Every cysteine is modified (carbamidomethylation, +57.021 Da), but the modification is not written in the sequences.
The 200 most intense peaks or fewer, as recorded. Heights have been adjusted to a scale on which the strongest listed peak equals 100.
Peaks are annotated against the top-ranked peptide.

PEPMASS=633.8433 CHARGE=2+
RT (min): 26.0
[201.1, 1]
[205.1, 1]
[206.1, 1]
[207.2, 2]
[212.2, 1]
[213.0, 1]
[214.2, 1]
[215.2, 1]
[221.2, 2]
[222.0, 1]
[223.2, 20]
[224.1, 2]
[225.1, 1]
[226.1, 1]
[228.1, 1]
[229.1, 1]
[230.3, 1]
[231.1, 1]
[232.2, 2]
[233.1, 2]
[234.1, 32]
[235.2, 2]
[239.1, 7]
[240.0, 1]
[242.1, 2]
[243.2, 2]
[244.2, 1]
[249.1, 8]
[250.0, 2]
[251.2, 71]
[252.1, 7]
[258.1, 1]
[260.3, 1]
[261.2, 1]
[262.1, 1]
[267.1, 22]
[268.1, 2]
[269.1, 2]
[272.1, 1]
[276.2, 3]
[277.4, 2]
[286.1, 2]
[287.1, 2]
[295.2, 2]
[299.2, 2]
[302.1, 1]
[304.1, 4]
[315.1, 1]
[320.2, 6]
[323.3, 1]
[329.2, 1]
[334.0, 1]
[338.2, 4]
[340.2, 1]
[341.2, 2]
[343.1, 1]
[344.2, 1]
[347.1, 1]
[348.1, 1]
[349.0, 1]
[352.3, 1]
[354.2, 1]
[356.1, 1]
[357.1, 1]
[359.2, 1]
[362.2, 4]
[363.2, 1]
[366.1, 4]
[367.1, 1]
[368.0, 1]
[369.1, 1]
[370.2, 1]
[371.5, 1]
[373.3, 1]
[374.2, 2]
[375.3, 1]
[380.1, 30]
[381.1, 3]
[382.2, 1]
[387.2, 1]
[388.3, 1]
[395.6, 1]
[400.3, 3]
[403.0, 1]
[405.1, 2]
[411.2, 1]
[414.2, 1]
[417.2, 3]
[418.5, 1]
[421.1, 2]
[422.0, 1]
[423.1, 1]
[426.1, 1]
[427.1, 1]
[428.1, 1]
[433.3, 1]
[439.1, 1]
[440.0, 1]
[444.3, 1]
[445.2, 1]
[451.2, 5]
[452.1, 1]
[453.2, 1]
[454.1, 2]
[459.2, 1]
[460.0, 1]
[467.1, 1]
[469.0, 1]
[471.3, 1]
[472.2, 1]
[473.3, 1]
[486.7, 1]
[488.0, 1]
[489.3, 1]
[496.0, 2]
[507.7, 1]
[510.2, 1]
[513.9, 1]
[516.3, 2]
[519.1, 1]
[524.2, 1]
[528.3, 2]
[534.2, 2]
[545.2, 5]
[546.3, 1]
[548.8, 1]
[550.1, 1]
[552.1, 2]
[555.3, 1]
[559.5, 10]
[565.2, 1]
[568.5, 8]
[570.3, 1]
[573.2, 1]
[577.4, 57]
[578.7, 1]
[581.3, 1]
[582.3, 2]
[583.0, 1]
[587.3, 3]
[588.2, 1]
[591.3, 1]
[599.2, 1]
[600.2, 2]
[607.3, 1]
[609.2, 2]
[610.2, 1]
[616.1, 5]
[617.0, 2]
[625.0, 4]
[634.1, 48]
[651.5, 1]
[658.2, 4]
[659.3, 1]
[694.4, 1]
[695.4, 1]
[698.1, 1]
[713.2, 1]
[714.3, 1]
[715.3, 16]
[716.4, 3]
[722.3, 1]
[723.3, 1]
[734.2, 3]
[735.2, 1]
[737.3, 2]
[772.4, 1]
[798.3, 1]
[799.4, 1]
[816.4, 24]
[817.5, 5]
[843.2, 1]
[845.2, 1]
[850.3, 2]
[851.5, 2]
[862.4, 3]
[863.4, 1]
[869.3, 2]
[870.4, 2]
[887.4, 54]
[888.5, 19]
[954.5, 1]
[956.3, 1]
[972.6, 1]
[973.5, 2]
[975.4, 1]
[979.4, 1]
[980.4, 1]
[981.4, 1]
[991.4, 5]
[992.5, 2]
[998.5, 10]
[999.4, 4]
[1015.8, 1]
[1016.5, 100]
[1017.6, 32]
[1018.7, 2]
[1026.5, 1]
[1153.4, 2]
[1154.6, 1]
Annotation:
a2 223.2
b2 251.2
y2-NH3 287.1
y2 304.1
b3-H2O 362.2
b3-H2O 13C 363.2
b3 380.1
b3 13C 381.1
y3 417.2
b4 451.2
b4 13C 452.1
y4-NH3 528.3
b5-H2O 534.2
y4 545.2
y4 13C 546.3
b5 552.1
y10(2+) 577.4
precursor-H2O(2+) 625.0
y6 715.3
y6 13C 716.4
y7 816.4
y7 13C 817.5
y8 887.4
y8 13C 888.5
y9-H2O 998.5
y9 1016.5
y9 13C 1017.6
y10 1153.4
y10 13C 1154.6
First choice: IHEATGLQIER [0.99]
Modifications: none; Molecular formula: C54H91N17O18; Mass error: -0.6 ppm; Matched intensity: 58%; Cleavages seen: 8 of 10; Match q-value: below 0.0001; From protein: Methylglyoxal synthase (mgsA, P42980); Protein positions: 41-51; Precursor neutral mass: 1265.672 Da

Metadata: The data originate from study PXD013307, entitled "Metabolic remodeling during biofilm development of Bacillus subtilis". The origin of the sample is Bacillus subtilis subsp. subtilis NCIB 3610 = ATCC 6051 = DSM 10. Conditions of this sample: strain: NCIB 3610; material: pellicle biofilm cells; time: 28 h. The digestion used trypsin. Fragmented using HCD. Low-resolution MS/MS; allow 0.5 m/z on fragment masses.